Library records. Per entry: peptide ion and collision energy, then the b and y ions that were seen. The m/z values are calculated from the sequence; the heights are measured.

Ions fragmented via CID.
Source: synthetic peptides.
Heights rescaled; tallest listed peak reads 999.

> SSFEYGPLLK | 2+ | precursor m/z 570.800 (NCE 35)
175.071; 29 <b2>
260.197; 46 <y2>
264.181; 1 <y5(2+)>
322.140; 36 <b3>
373.281; 7 <y3>
410.234; 1 <y7(2+)>
451.182; 244 <b4>
470.334; 244 <y4>
483.768; 999 <y8(2+)>
527.284; 656 <y9(2+)>
527.355; 656 <y5>
614.246; 190 <b5>
671.267; 99 <b6>
690.419; 662 <y6>
768.320; 3 <b7>
819.461; 336 <y7>
881.404; 47 <b8>
966.529; 237 <y8>
994.488; 142 <b9>
1053.562; 4 <y9>

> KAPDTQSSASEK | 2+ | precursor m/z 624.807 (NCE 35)
200.139; 60 <b2>
276.155; 22 <y2>
321.166; 12 <b6(2+)>
363.187; 22 <y3>
364.682; 16 <b7(2+)>
412.219; 48 <b4>
419.201; 11 <y8(2+)>
434.225; 26 <y4>
443.717; 57 <b9(2+)>
476.715; 26 <y9(2+)>
487.233; 11 <b10(2+)>
513.267; 97 <b5>
521.257; 103 <y5>
525.241; 687 <y10(2+)>
560.759; 175 <y11(2+)>
736.347; 37 <y7>
837.395; 209 <y8>
886.427; 54 <b9>
973.458; 90 <b10>
1049.475; 999 <y10>
1102.501; 121 <b11>
1120.512; 171 <y11>

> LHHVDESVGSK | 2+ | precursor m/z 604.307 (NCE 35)
234.145; 103 <y2>
251.150; 399 <b2>
291.166; 14 <y3>
388.209; 134 <b3>
390.235; 11 <y4>
410.706; 27 <y8(2+)>
459.227; 22 <b8(2+)>
477.267; 55 <y5>
479.235; 309 <y9(2+)>
487.278; 74 <b4>
547.765; 131 <y10(2+)>
721.336; 168 <y7>
731.347; 37 <b6>
818.379; 2 <b7>
820.405; 258 <y8>
917.448; 33 <b8>
957.464; 999 <y9>
974.469; 20 <b9>
1094.522; 4 <y10>

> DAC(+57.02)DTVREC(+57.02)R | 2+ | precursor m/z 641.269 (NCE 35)
187.071; 2 <b2>
335.150; 88 <y2>
347.102; 21 <b3>
360.185; 15 <y5(2+)>
409.677; 3 <b7(2+)>
410.708; 331 <y6(2+)>
462.129; 12 <b4>
464.192; 38 <y3>
468.222; 45 <y7(2+)>
474.198; 6 <b8(2+)>
548.237; 48 <y8(2+)>
554.213; 16 <b9(2+)>
563.177; 39 <b5>
583.756; 999 <y9(2+)>
620.293; 90 <y4>
662.245; 6 <b6>
719.362; 6 <y5>
818.346; 31 <b7>
820.409; 9 <y6>
935.436; 6 <y7>
947.389; 86 <b8>
1095.467; 1 <y8>
1107.419; 39 <b9>

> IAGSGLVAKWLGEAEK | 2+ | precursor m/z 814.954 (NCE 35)
242.150; 6 <b3>
276.155; 29 <y2>
329.182; 13 <b4>
347.193; 149 <y3>
386.203; 106 <b5>
476.235; 54 <y4>
480.761; 26 <y8(2+)>
492.287; 10 <b10(2+)>
499.287; 92 <b6>
516.280; 12 <y9(2+)>
533.257; 323 <y5>
548.829; 10 <b11(2+)>
565.814; 58 <y10(2+)>
577.340; 3 <b12(2+)>
598.356; 90 <b7>
622.356; 55 <y11(2+)>
646.341; 205 <y6>
650.867; 260 <y12(2+)>
669.393; 118 <b8>
677.380; 73 <b14(2+)>
694.383; 123 <y13(2+)>
722.893; 755 <y14(2+)>
741.901; 97 <b15(2+)>
758.412; 420 <y15(2+)>
797.488; 381 <b9>
832.420; 619 <y7>
960.515; 505 <y8>
983.567; 159 <b10>
1031.552; 999 <y9>
1096.651; 305 <b11>
1130.620; 580 <y10>
1153.673; 108 <b12>
1243.704; 97 <y11>
1282.715; 250 <b13>
1300.726; 111 <y12>
1353.753; 117 <b14>
1387.758; 30 <y13>
1444.779; 84 <y14>
1482.795; 147 <b15>
1515.817; 6 <y15>

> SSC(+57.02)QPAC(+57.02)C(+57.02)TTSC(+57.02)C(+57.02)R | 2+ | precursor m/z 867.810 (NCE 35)
335.102; 63 <b3>
335.150; 63 <y2>
463.161; 97 <b4>
495.180; 108 <y3>
552.688; 19 <y8(2+)>
560.213; 11 <b5>
582.212; 224 <y4>
588.207; 5 <y9(2+)>
631.250; 59 <b6>
636.733; 133 <y10(2+)>
683.260; 116 <y5>
700.762; 88 <y11(2+)>
780.778; 269 <y12(2+)>
784.308; 155 <y6>
791.281; 93 <b7>
824.294; 38 <y13(2+)>
944.338; 194 <y7>
951.312; 52 <b8>
1052.359; 43 <b9>
1104.369; 204 <y8>
1153.407; 66 <b10>
1175.406; 76 <y9>
1240.439; 14 <b11>
1272.459; 999 <y10>
1400.470; 61 <b12>
1400.517; 61 <y11>
1560.500; 27 <b13>
1560.548; 27 <y12>

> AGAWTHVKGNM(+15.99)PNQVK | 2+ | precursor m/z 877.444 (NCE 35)
374.240; 22 <y3>
386.182; 29 <b4>
426.230; 29 <b8(2+)>
487.230; 90 <b5>
488.283; 36 <y4>
516.269; 12 <y9(2+)>
565.803; 40 <y10(2+)>
585.280; 364 <b11(2+)>
585.336; 364 <y5>
624.289; 251 <b6>
633.806; 21 <b12(2+)>
634.332; 169 <y11(2+)>
684.856; 181 <y12(2+)>
690.828; 34 <b13(2+)>
723.357; 980 <b7>
732.371; 116 <y6>
754.857; 230 <b14(2+)>
777.896; 185 <y13(2+)>
804.391; 789 <b15(2+)>
813.414; 999 <y14(2+)>
846.414; 777 <y7>
851.452; 419 <b8>
903.435; 583 <y8>
908.474; 45 <b9>
1022.517; 158 <b10>
1031.530; 718 <y9>
1130.599; 359 <y10>
1169.552; 342 <b11>
1266.605; 16 <b12>
1267.658; 191 <y11>
1368.705; 107 <y12>
1380.648; 50 <b13>
1508.706; 26 <b14>
1607.775; 16 <b15>
1625.822; 6 <y14>

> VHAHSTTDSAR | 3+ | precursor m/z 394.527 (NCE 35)
167.098; 7 <y3(2+)>
175.119; 207 <y1>
223.119; 73 <b4(2+)>
237.135; 280 <b2>
246.156; 37 <y2>
266.635; 162 <b5(2+)>
308.172; 352 <b3>
317.159; 999 <b6(2+)>
333.188; 222 <y3>
367.683; 122 <b7(2+)>
369.175; 107 <y7(2+)>
425.196; 150 <b8(2+)>
445.231; 246 <b4>
448.215; 445 <y4>
468.712; 15 <b9(2+)>
473.223; 522 <y9(2+)>
541.752; 384 <y10(2+)>
549.263; 426 <y5>
633.310; 8 <b6>
650.310; 89 <y6>
737.342; 43 <y7>
874.401; 14 <y8>

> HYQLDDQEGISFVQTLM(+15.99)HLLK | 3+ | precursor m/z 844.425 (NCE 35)
260.197; 79 <y2>
271.640; 7 <b4(2+)>
301.130; 493 <b2>
329.153; 19 <b5(2+)>
329.191; 19 <y5(2+)>
373.281; 117 <y3>
386.667; 23 <b6(2+)>
429.188; 138 <b3>
436.257; 57 <y7(2+)>
450.696; 31 <b7(2+)>
500.286; 139 <y8(2+)>
510.340; 347 <y4>
515.217; 145 <b8(2+)>
542.272; 292 <b4>
543.728; 415 <b9(2+)>
549.821; 145 <y9(2+)>
600.270; 387 <b10(2+)>
623.355; 172 <y10(2+)>
643.786; 257 <b11(2+)>
657.299; 871 <b5>
657.375; 871 <y5>
666.871; 528 <y11(2+)>
717.320; 146 <b12(2+)>
723.413; 166 <y12(2+)>
751.924; 217 <y13(2+)>
766.854; 182 <b13(2+)>
770.459; 530 <y6>
772.326; 573 <b6>
816.445; 370 <y14(2+)>
830.884; 218 <b14(2+)>
871.507; 802 <y7>
880.474; 331 <y15(2+)>
881.408; 251 <b15(2+)>
900.385; 290 <b7>
937.950; 265 <b16(2+)>
937.988; 265 <y16(2+)>
995.501; 286 <y17(2+)>
999.566; 999 <y8>
1011.467; 113 <b17(2+)>
1029.427; 392 <b8>
1079.997; 138 <b18(2+)>
1086.449; 838 <b9>
1098.634; 788 <y9>
1199.533; 860 <b10>
1245.702; 290 <y10>
1286.565; 252 <b11>
1332.734; 482 <y11>
1433.633; 156 <b12>
1445.818; 54 <y12>
1502.840; 69 <y13>
1532.702; 154 <b13>
1631.883; 22 <y14>
1660.760; 9 <b14>
1759.941; 7 <y15>
1761.808; 13 <b15>
1874.892; 17 <b16>
1874.968; 17 <y16>